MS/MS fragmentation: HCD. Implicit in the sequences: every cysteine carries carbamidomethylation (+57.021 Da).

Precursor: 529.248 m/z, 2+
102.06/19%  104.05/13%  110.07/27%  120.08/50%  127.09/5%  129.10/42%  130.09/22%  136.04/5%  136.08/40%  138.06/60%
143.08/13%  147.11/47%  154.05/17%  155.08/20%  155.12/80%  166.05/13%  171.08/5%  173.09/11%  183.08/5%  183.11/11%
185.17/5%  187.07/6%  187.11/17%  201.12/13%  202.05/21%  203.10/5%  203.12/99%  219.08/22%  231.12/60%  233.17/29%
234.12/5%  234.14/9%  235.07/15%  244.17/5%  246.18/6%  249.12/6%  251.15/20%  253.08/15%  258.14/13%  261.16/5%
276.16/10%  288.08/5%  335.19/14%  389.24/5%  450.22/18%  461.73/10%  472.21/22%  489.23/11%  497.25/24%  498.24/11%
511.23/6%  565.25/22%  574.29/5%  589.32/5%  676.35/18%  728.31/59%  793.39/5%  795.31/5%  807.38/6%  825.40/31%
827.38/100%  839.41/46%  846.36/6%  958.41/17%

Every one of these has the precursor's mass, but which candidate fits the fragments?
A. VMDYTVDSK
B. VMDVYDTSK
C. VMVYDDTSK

C.

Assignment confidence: high
Assignments:
147.11	y1
234.14	y2
335.19	y3
450.22	y4
565.25	y5
728.31	y6
827.38	y7
958.41	y8
231.12	b2
129.10	y1-H2O
130.09	y1-NH3
203.12	a2
104.05	immonium M
136.08	immonium Y